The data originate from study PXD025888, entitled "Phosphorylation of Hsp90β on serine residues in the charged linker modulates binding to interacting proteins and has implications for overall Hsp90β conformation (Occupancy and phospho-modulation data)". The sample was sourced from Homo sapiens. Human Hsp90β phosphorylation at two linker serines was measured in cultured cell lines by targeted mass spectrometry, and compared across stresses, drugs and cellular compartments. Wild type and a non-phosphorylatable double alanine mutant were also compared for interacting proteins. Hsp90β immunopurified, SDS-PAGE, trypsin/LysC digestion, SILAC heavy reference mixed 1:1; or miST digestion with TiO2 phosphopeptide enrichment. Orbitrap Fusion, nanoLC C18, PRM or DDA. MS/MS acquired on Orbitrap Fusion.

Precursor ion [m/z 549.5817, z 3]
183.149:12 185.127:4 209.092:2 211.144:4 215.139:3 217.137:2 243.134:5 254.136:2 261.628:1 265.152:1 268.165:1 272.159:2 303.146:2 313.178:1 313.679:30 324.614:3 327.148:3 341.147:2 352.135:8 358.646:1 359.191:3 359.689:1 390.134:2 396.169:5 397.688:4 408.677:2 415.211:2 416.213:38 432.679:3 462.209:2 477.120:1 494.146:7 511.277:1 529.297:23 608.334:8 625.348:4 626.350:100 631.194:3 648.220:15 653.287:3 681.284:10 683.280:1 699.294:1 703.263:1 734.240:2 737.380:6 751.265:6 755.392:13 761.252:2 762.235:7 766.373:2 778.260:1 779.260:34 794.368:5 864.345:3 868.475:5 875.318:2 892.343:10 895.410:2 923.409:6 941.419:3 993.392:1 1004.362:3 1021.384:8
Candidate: C(cam)R(+10)S(ph)PGMLEPLGSSR(+10)
Confidence: 0.99
PTMs: carbamidomethylation on C1, a heavy SILAC label on R2, phosphorylation on S3 and a heavy SILAC label on R14; Formula: C50[13C]12H108N13[15N]8O24PS2; Theoretical neutral mass: 1645.7221 Da; Precursor error: +0.7 ppm; Backbone bonds with an ion: 11 of 13; Source protein: Serine/arginine repetitive matrix protein 2 (SRRM2, Q9UQ35); Observed mass: 1645.723 Da
Labelled peaks: 183.149: internal-PL-CO, 185.127: y1, 211.144: internal-PL, 215.139: internal-LE-CO, 243.134: internal-LE, 265.152: y5^2, 268.165: internal-PLG, 272.159: y2, 313.679: y6^2, 324.614: b5^2, 327.148: b2, 341.147: b6-H3PO4^2, 359.191: y3, 390.134: b6^2, 396.169: b3-H3PO4, 397.688: b7-H3PO4^2, 416.213: y4, 462.209: b8-H3PO4^2, 477.120: b3-NH3, 494.146: b3, 529.297: y5, 608.334: y6-H2O, 626.350: y6, 631.194: b5-NH3, 648.220: b5, 681.284: b6-H3PO4, 737.380: y7-H2O, 751.265: a6, 755.392: y7, 761.252: b6-H2O, 762.235: b6-NH3, 779.260: b6, 794.368: b7-H3PO4, 864.345: a7, 868.475: y8, 875.318: b7-NH3, 892.343: b7, 923.409: b8-H3PO4, 993.392: a8, 1004.362: b8-NH3, 1021.384: b8